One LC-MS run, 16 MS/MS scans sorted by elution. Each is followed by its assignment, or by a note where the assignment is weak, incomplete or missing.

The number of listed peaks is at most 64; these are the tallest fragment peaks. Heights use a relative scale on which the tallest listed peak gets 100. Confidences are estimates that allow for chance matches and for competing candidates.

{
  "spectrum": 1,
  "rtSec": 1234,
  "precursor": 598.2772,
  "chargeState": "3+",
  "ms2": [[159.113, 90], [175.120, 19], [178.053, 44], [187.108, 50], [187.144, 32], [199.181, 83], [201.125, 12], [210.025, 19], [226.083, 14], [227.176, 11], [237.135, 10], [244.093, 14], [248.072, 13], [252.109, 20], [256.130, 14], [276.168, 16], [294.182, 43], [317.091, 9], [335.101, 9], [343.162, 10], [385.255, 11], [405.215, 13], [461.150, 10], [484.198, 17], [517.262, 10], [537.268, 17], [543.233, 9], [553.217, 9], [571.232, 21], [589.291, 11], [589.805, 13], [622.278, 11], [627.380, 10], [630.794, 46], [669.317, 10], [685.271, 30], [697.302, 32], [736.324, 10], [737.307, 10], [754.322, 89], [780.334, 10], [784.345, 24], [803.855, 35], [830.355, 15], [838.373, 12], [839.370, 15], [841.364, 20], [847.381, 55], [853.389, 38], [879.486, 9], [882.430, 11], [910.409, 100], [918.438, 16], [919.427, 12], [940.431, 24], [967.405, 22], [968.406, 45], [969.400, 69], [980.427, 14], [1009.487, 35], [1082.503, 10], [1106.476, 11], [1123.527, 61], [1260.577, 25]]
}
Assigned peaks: {"294.182": "y2", "537.268": "y4", "697.302": "y5", "754.322": "y6", "853.389": "y7", "910.409": "y8", "1009.487": "y9", "1123.527": "y10", "1260.577": "y11", "630.794": "y11 2+", "803.855": "y14 2+", "847.381": "y15 2+", "187.108": "b2", "784.345": "b7", "940.431": "b9", "405.215": "y3-H2O", "622.278": "y11-NH3 2+", "838.373": "y15-H2O 2+", "256.130": "b3-H2O", "159.113": "a2", "226.083": "internal-NE-H2O", "237.135": "internal-VH", "244.093": "internal-NE", "248.072": "internal-SC[Carbamidomethyl]", "252.109": "internal-HN", "317.091": "internal-SSC[Carbamidomethyl]-H2O", "335.101": "internal-SSC[Carbamidomethyl]", "484.198": "internal-SC[Carbamidomethyl]VH"}
Possible sequences:
1. VSSC[Carbamidomethyl]VHNVGVGC[Carbamidomethyl]NEFK - 99%
Precursor error: +3.6 ppm; Share of listed intensity explained: 57%; Order not fixed by the main ion series: S3-V5, N13-E14, F15-K16

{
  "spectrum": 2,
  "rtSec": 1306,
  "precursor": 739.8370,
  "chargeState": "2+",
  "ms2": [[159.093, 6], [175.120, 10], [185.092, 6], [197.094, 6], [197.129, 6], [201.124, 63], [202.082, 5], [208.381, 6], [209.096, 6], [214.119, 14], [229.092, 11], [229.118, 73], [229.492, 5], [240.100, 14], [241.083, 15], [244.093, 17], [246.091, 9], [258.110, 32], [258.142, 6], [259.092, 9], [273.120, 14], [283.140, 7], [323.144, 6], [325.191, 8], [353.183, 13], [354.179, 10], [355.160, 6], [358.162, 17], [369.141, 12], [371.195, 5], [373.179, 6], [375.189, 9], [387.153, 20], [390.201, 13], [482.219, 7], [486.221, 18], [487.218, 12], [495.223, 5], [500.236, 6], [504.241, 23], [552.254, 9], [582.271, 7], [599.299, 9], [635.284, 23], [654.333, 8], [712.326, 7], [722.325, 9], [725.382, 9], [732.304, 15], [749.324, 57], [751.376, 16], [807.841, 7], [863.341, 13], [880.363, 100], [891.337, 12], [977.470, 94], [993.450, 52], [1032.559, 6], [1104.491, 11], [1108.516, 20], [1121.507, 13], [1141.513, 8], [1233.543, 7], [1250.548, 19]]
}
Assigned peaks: {"390.201": "y3", "504.241": "y4", "635.284": "y5", "749.324": "y6", "880.363": "y7", "993.450": "y8", "1121.507": "y9", "1250.548": "y10", "229.118": "b2", "358.162": "b3", "486.221": "b4", "599.299": "b5", "258.142": "y2-H2O", "487.218": "y4-NH3", "732.304": "y6-NH3", "863.341": "y7-NH3", "1104.491": "y9-NH3", "552.254": "y9-H2O 2+", "582.271": "b5-NH3", "712.326": "b6-H2O", "201.124": "a2", "229.092": "internal-NN", "240.100": "internal-EQ-H2O", "241.083": "internal-EE-H2O", "244.093": "internal-NE", "246.091": "internal-MN", "258.110": "internal-EQ", "259.092": "internal-EE", "353.183": "internal-EQI-H2O", "369.141": "internal-EEQ-H2O", "371.195": "internal-EQI", "387.153": "internal-EEQ", "500.236": "internal-EEQI"}
Possible sequences:
1. VEEQIMNMNNEK - 99%
Precursor error: +3.6 ppm; Share of listed intensity explained: 68%; Order not fixed by the main ion series: V1-E2, N10-K12

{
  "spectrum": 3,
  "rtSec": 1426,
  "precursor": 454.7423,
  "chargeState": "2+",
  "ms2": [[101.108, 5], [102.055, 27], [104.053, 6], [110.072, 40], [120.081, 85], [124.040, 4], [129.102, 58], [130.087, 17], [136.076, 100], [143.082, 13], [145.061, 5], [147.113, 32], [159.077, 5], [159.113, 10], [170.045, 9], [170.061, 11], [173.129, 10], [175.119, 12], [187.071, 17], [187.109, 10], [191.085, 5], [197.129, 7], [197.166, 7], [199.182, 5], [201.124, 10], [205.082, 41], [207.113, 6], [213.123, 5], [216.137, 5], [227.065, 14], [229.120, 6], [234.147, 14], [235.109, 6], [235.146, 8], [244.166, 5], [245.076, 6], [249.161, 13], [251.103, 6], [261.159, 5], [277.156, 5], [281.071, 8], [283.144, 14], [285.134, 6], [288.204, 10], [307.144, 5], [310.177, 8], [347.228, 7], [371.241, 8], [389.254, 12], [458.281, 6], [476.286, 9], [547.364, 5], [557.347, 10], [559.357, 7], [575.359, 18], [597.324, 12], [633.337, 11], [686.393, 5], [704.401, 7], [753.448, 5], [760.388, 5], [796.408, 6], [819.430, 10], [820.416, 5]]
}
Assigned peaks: {"205.082": "y2", "389.254": "b3", "476.286": "b4", "575.359": "b5", "704.401": "b6", "819.430": "b7", "187.071": "y2-H2O", "371.241": "b3-H2O", "458.281": "b4-H2O", "557.347": "b5-H2O", "686.393": "b6-H2O", "101.108": "a1", "547.364": "a5", "102.055": "imm E", "120.081": "imm F"}
Possible sequences:
1. KFISVEDA - 99%
Precursor error: +5.4 ppm; Share of listed intensity explained: 31%; Order not fixed by the main ion series: K1-I3

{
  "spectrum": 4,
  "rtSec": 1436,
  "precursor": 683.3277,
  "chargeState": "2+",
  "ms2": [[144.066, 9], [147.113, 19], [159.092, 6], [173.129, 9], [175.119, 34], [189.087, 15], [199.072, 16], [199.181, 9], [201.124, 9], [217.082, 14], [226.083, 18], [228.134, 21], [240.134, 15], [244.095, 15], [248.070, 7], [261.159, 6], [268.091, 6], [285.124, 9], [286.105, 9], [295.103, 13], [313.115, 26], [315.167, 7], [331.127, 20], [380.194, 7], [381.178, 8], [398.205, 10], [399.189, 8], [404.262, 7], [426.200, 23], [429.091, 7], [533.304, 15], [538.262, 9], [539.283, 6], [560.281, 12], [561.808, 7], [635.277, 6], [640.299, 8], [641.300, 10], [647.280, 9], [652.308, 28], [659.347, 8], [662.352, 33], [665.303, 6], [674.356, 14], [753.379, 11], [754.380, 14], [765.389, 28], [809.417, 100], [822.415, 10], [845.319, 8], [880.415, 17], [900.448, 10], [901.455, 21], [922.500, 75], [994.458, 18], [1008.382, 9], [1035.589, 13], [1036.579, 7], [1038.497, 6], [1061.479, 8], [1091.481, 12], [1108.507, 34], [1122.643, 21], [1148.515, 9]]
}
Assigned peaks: {"175.119": "y1", "538.262": "y4", "652.308": "y5", "765.389": "y6", "880.415": "y7", "994.458": "y8", "1108.507": "y9", "635.277": "y5-NH3", "1091.481": "y9-NH3", "240.134": "b3-H2O", "315.167": "internal-SIN"}
Possible sequences:
1. GSINNDINSFER - 99%
Precursor error: +6.4 ppm; Share of listed intensity explained: 21%; Order not fixed by the main ion series: G1-I3, S9-E11

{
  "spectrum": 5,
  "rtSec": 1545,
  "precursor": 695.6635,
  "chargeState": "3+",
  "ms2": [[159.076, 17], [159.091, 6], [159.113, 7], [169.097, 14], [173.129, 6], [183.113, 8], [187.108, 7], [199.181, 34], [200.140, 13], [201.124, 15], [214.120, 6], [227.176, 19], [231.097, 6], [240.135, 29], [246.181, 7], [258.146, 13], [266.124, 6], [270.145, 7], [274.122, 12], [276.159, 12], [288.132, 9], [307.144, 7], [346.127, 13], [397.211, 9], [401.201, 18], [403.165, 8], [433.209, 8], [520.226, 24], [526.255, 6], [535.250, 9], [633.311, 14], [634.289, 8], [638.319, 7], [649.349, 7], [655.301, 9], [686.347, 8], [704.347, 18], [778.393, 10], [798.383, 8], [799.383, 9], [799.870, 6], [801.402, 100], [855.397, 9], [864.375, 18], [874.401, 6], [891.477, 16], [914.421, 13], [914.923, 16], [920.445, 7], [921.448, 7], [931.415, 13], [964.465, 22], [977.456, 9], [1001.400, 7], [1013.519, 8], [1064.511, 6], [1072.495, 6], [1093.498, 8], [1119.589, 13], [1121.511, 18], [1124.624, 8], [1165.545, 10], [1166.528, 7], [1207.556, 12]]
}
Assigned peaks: {"276.159": "y2", "520.226": "y4", "633.311": "y5", "704.347": "y6", "801.402": "y7", "401.201": "y7 2+", "964.465": "y8", "1093.498": "y9", "1207.556": "y10", "799.383": "y13 2+", "914.421": "y15 2+", "159.076": "b2", "258.146": "b3", "1121.511": "b10", "686.347": "y6-H2O", "855.397": "y14-NH3 2+", "240.135": "b3-H2O", "634.289": "b11-NH3 2+", "159.113": "internal-SV-CO", "169.097": "internal-PA", "173.129": "internal-VT-CO", "183.113": "internal-VT-H2O", "187.108": "internal-SV", "201.124": "internal-VT", "231.097": "internal-TE", "346.127": "internal-TED", "397.211": "internal-PAID", "526.255": "internal-PAIDE", "535.250": "internal-KNEY", "914.923": "y15 2+ 13C"}
Possible sequences:
1. ASVTEDFKNEYPAIDEEK - 99%
Precursor error: +4.8 ppm; Share of listed intensity explained: 59%; Order not fixed by the main ion series: A1-S2, T4-E5, D6-K8, D15-E16, E17-K18

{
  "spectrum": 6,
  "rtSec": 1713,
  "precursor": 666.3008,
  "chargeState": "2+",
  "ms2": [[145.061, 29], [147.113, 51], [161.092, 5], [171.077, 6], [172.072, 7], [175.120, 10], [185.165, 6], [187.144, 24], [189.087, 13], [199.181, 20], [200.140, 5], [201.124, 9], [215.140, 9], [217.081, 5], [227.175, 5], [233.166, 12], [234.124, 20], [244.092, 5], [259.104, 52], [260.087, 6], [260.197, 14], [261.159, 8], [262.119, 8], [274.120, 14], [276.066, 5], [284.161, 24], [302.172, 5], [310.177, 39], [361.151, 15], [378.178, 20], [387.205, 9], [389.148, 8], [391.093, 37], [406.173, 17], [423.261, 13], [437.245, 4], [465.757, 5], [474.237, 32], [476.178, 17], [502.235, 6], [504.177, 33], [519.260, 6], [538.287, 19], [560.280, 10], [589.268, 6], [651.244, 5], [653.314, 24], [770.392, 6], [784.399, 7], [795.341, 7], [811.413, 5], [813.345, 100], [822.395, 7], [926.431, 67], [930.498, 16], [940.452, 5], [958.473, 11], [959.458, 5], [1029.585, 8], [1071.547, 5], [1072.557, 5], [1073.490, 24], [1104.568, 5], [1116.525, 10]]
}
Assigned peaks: {"147.113": "y1", "310.177": "y2", "423.261": "y3", "538.287": "y4", "653.314": "y5", "813.345": "y6", "926.431": "y7", "1073.490": "y8", "145.061": "b2", "259.104": "b3", "406.173": "b4", "519.260": "b5", "795.341": "y6-H2O", "389.148": "b4-NH3", "502.235": "b5-NH3", "378.178": "a4", "172.072": "internal-GN", "233.166": "internal-FL-CO", "234.124": "internal-NF-CO", "261.159": "internal-FL", "262.119": "internal-NF", "274.120": "internal-LC[Carbamidomethyl]", "276.066": "internal-C[Carbamidomethyl]D", "391.093": "internal-C[Carbamidomethyl]DD", "504.177": "internal-LC[Carbamidomethyl]DD"}
Possible sequences:
1. SGNFLC[Carbamidomethyl]DDIYK - 99%
Precursor error: +0.5 ppm; Share of listed intensity explained: 63%; Order not fixed by the main ion series: S1-G2

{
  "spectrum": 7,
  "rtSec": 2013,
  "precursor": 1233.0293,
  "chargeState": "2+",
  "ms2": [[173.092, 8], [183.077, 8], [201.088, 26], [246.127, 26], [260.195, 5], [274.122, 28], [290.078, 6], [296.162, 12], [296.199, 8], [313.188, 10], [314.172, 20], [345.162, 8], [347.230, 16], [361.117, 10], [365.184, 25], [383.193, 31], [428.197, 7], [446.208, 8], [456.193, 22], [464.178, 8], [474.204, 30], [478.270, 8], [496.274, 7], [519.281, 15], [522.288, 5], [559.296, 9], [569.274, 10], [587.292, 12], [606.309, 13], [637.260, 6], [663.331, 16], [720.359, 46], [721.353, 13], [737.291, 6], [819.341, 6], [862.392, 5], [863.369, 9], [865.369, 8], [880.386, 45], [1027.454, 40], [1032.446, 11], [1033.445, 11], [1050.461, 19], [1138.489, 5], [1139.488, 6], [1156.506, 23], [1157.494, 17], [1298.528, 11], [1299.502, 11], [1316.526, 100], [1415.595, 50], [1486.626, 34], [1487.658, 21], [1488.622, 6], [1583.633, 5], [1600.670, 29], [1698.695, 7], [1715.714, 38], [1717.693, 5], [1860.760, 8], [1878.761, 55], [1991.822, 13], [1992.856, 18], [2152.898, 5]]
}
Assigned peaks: {"260.195": "y2", "347.230": "y3", "519.281": "y5", "606.309": "y6", "663.331": "y7", "720.359": "y8", "880.386": "y9", "1027.454": "y10", "1156.506": "y11", "1316.526": "y12", "1415.595": "y13", "1486.626": "y14", "1600.670": "y15", "1715.714": "y16", "1878.761": "y17", "1991.822": "y18", "201.088": "b2", "314.172": "b3", "474.204": "b4", "587.292": "b5", "865.369": "b7", "1050.461": "b9", "863.369": "y9-NH3", "1138.489": "y11-H2O", "1139.488": "y11-NH3", "1298.528": "y12-H2O", "1299.502": "y12-NH3", "1583.633": "y15-NH3", "1698.695": "y16-NH3", "1860.760": "y17-H2O", "183.077": "b2-H2O", "296.162": "b3-H2O", "456.193": "b4-H2O", "569.274": "b5-H2O", "1032.446": "b9-H2O", "1033.445": "b9-NH3", "173.092": "a2", "446.208": "a4", "559.296": "a5", "246.127": "internal-LC[Carbamidomethyl]-CO", "274.122": "internal-LC[Carbamidomethyl]", "345.162": "internal-ALC[Carbamidomethyl]", "464.178": "internal-YDNA"}
Possible sequences:
1. EALC[Carbamidomethyl]IYDNAVC[Carbamidomethyl]EFC[Carbamidomethyl]GGSGDSLK - 99%
Precursor error: +3.9 ppm; Share of listed intensity explained: 80%; Order not fixed by the main ion series: E1-A2, G18-D19, L21-K22

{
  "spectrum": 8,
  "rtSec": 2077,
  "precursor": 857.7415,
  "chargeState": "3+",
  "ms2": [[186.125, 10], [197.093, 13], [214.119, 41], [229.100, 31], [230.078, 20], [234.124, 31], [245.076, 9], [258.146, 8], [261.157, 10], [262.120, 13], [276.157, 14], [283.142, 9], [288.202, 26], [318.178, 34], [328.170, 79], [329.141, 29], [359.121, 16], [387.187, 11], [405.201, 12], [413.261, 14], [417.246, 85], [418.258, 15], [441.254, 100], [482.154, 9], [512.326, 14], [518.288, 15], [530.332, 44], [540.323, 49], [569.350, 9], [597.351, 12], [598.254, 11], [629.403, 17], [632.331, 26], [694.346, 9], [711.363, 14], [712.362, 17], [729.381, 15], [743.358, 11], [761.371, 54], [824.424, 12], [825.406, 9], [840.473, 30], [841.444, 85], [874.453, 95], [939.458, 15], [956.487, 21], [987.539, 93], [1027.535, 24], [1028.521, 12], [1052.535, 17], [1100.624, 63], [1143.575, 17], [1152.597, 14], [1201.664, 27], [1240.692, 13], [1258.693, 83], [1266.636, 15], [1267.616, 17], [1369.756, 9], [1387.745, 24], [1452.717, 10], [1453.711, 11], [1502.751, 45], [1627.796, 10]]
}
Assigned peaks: {"418.258": "y4", "956.487": "y8", "1027.535": "y9", "711.363": "y6-NH3", "824.424": "y7-H2O", "825.406": "y7-NH3", "939.458": "y8-NH3"}
Possible sequences:
1. LKNEDFLEYDNYANNFYGTLK - 60%
Probable second peptide in the scan: VNDEGTLLLENLEEK [z=2] - b2 214.119, y2 276.157, y3 405.201, y6 761.371, y7 874.453, y8 987.539, y9 1100.624, y10 1201.664, y11 1258.693, y13 1502.751

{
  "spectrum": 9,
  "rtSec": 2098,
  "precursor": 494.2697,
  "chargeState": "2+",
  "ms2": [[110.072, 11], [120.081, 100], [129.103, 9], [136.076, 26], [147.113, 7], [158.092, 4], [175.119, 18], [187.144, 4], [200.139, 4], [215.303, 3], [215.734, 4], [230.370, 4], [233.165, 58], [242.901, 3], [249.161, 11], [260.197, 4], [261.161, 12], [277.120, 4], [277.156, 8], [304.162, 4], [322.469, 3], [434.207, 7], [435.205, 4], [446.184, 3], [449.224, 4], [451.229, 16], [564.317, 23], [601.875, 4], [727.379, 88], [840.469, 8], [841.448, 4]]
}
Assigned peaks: {"175.119": "y1", "304.162": "y2", "451.229": "y3", "564.317": "y4", "727.379": "y5", "840.469": "y6", "261.161": "b2", "158.092": "y1-NH3", "434.207": "y3-NH3", "233.165": "a2", "249.161": "internal-IY-CO", "277.120": "internal-FE", "277.156": "internal-IY", "120.081": "imm F", "136.076": "imm Y"}
Possible sequences:
1. FIYLFER - 99%
Precursor error: +2.3 ppm; Share of listed intensity explained: 84%; Order not fixed by the main ion series: none

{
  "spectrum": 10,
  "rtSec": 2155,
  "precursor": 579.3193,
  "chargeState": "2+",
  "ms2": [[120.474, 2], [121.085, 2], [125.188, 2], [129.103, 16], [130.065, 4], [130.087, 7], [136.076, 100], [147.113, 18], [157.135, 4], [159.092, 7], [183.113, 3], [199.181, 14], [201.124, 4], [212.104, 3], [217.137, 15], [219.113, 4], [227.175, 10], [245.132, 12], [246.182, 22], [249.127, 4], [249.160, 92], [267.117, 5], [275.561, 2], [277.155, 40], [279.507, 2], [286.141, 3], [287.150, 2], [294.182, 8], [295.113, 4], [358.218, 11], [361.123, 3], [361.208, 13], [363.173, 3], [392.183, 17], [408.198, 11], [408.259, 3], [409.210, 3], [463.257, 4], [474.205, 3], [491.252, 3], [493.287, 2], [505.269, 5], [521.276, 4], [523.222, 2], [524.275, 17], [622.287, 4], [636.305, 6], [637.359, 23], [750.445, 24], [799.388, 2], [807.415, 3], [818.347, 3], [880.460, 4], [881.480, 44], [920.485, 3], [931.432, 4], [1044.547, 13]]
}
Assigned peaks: {"147.113": "y1", "246.182": "y2", "361.208": "y3", "524.275": "y4", "637.359": "y5", "750.445": "y6", "881.480": "y7", "1044.547": "y8", "277.155": "b2", "408.198": "b3", "521.276": "b4", "129.103": "y1-H2O", "130.087": "y1-NH3", "249.160": "a2", "493.287": "a4", "199.181": "internal-IL-CO", "217.137": "internal-MI-CO", "227.175": "internal-IL", "245.132": "internal-MI", "267.117": "internal-YM-CO", "295.113": "internal-YM", "358.218": "internal-MIL", "392.183": "internal-LYD", "491.252": "internal-LYDV", "505.269": "internal-ILYD", "136.076": "imm Y"}
Possible sequences:
1. LYMILYDVK - 99%
Precursor error: +3.3 ppm; Share of listed intensity explained: 84%; Order not fixed by the main ion series: none

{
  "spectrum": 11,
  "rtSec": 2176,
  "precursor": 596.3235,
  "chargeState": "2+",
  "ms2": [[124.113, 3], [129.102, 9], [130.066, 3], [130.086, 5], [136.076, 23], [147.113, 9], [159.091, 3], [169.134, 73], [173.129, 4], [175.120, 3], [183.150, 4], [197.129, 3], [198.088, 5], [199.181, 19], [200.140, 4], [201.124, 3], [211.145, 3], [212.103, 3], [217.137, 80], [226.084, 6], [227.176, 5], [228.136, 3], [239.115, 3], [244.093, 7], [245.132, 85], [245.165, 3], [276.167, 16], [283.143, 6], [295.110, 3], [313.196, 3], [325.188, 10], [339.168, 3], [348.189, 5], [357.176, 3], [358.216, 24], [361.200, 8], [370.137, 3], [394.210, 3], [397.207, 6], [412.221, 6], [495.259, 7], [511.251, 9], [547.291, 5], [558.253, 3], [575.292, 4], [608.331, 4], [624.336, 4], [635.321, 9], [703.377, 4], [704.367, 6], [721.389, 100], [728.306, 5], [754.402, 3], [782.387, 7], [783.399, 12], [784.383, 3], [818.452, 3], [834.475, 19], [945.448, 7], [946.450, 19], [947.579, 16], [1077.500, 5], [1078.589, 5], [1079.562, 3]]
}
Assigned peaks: {"147.113": "y1", "348.189": "y3", "495.259": "y4", "244.093": "b2", "357.176": "b3", "129.102": "y1-H2O", "130.086": "y1-NH3", "704.367": "y6-H2O", "818.452": "y7-NH3", "226.084": "b2-H2O", "339.168": "b3-H2O"}
Possible sequences:
1. ENLLNIFNSK - 90%
Precursor error: +2.4 ppm; Share of listed intensity explained: 9%; Order not fixed by the main ion series: E1-N2, L4-I6, N8-S9
Probable second peptide in the scan: LMLIPLNSYK [z=2] - b2 245.132, b3 358.216, y3 397.207, y4 511.251, y5 624.336, y6 721.389, y7 834.475

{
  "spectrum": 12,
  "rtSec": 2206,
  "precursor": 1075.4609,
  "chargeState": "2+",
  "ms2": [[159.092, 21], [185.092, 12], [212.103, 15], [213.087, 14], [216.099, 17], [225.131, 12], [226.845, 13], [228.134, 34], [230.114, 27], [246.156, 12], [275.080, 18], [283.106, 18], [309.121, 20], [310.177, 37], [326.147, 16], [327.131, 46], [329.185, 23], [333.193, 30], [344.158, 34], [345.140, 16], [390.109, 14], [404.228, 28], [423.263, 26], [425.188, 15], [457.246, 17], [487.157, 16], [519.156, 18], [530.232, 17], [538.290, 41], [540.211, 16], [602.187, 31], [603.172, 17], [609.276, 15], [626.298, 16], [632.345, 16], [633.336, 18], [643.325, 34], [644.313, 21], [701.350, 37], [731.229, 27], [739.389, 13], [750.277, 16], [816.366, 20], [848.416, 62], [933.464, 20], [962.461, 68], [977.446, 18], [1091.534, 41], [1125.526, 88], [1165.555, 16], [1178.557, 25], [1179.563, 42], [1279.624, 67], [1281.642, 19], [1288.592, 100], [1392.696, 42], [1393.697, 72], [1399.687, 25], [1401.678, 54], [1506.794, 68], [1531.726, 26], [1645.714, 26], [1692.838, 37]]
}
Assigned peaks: {"310.177": "y2", "423.263": "y3", "538.290": "y4", "701.350": "y5", "848.416": "y6", "962.461": "y7", "1125.526": "y8", "1288.592": "y9", "1401.678": "y10", "1645.714": "y12", "345.140": "b3", "213.087": "b2-H2O", "327.131": "b3-H2O", "487.157": "b4-H2O", "602.187": "b5-H2O", "603.172": "b5-NH3", "731.229": "b6-H2O", "390.109": "internal-NC[Carbamidomethyl]D", "540.211": "internal-NFYD"}
Possible sequences:
1. ETNC[Carbamidomethyl]DELYYNFYDLYK - 99%
Precursor error: +4.0 ppm; Share of listed intensity explained: 40%; Order not fixed by the main ion series: E1-N3, D5-E6, Y15-K16

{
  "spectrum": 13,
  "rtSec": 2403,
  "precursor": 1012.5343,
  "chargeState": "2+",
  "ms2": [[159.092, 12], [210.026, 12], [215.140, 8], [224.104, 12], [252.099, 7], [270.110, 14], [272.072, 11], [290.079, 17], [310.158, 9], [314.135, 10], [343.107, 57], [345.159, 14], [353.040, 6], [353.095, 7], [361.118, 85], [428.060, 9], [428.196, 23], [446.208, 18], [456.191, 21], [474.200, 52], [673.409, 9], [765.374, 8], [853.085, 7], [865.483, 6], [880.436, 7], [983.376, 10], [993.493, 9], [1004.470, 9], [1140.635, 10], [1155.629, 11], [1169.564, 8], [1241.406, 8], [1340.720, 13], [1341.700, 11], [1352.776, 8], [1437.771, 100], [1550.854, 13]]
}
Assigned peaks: {"673.409": "y5", "1140.635": "y9", "1340.720": "y11", "1437.771": "y12", "1550.854": "y13", "290.079": "b2", "361.118": "b3", "474.200": "b4", "272.072": "b2-H2O", "343.107": "b3-H2O", "456.191": "b4-H2O", "446.208": "a4", "345.159": "internal-C[Carbamidomethyl]AI", "159.092": "imm W"}
Possible sequences:
1. EC[Carbamidomethyl]AIIPAEEPQINLWIK - 90%
Precursor error: +4.5 ppm; Share of listed intensity explained: 66%; Order not fixed by the main ion series: E1-C2, A7-E8, E9-I12, N13-K17

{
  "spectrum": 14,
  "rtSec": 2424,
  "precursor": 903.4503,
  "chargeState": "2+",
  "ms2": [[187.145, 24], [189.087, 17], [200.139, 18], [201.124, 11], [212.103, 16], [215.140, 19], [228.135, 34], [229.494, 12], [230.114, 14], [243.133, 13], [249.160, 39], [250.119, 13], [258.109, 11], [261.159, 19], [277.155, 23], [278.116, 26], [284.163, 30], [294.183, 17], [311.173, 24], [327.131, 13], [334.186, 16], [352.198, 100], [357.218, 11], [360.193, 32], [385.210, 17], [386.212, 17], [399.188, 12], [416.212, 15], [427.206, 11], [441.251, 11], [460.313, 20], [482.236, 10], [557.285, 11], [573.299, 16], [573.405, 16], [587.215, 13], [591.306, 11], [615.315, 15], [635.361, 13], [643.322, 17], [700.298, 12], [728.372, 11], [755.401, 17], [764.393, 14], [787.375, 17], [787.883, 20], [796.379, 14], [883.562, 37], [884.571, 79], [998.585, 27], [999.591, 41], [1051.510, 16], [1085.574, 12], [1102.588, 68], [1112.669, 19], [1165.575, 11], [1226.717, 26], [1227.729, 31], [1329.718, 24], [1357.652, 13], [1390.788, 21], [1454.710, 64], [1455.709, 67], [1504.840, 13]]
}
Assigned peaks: {"294.183": "y2", "441.251": "y3", "755.401": "y6", "1357.652": "y11", "1454.710": "y12", "796.379": "y13 2+", "215.140": "b2", "352.198": "b3", "277.155": "y2-NH3", "787.375": "y13-H2O 2+", "787.883": "y13-NH3 2+", "334.186": "b3-H2O", "187.145": "a2", "327.131": "internal-PND", "587.215": "internal-PNDME", "700.298": "internal-PNDMEI", "1455.709": "y12 13C"}
Possible sequences:
1. TLHPNDMEILSNFFK - 90%
Precursor error: +2.3 ppm; Share of listed intensity explained: 32%; Order not fixed by the main ion series: T1-L2, N5-I9, L10-N12, F14-K15
Probable second peptide in the scan: STLNYNIDPNVISLLK [z=2] - b2 189.087, b4 416.212, y4 460.313, y8 883.562, y9 998.585

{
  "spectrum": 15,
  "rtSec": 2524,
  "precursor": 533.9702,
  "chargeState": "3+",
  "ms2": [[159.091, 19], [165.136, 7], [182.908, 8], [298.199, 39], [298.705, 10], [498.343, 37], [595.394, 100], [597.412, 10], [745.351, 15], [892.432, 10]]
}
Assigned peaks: {"498.343": "y4", "595.394": "y5", "298.199": "y5 2+", "745.351": "b6", "892.432": "b7", "159.091": "imm W"}
Possible sequences:
1. SKEVWDFLPPIIR - 90%
Precursor error: +4.2 ppm; Share of listed intensity explained: 86%; Order not fixed by the main ion series: S1-D6, P10-R13

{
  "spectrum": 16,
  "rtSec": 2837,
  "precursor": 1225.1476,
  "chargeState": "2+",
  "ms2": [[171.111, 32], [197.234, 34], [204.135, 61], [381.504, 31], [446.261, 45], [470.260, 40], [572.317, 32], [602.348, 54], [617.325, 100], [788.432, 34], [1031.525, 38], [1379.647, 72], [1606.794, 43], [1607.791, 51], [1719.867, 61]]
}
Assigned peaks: {"204.135": "y2", "446.261": "y4", "602.348": "y6", "788.432": "y7", "1031.525": "y9", "1379.647": "y12", "1606.794": "y14", "1719.867": "y15", "470.260": "b5", "617.325": "b6", "1607.791": "y14 13C"}
Possible sequences:
1. IVAEGFLLNINSFDQWGVELGK - 90%
Precursor error: +4.8 ppm; Share of listed intensity explained: 82%; Order not fixed by the main ion series: I1-G5, N9-I10, N11-F13, D14-Q15, G17-V18, E19-L20, G21-K22

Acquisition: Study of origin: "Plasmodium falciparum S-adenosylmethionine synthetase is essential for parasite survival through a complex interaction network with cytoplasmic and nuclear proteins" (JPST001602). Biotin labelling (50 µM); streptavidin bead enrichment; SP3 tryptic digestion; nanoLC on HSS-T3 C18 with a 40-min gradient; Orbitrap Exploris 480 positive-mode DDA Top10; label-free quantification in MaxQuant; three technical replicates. The proteins were cleaved with trypsin. Fragmented by HCD.